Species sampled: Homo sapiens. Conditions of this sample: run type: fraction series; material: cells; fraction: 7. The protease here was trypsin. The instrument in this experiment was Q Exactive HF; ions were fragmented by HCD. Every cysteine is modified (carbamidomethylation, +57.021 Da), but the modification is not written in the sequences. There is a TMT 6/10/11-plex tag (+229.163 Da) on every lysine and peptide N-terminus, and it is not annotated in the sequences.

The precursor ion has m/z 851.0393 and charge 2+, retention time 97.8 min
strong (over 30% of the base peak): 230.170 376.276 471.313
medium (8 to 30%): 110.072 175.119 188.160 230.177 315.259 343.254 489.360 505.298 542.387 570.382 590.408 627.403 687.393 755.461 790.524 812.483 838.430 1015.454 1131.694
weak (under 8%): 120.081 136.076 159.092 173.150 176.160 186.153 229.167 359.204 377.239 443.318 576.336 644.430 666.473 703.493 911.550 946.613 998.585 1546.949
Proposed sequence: LQVGQGVSLTLK (confidence 0.99)
Calculated monoisotopic mass: 1700.0602 Da
Backbone bonds with an ion: 11 of 11
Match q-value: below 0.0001
Organism: Homo sapiens
Observed mass: 1700.064 Da
Interpreted peaks: 230.17 -> tag ion; 471.31 -> b2; 376.28 -> y1; 343.25 -> b1; 315.26 -> a1; 812.48 -> b6; 590.41 -> y3; 570.38 -> b3; 790.52 -> y5; 489.36 -> y2; 542.39 -> a3; 627.40 -> b4; 1131.69 -> y9; 755.46 -> b5; 946.61 -> y7; 998.59 -> b8; 443.32 -> a2; 911.55 -> b7; 703.49 -> y4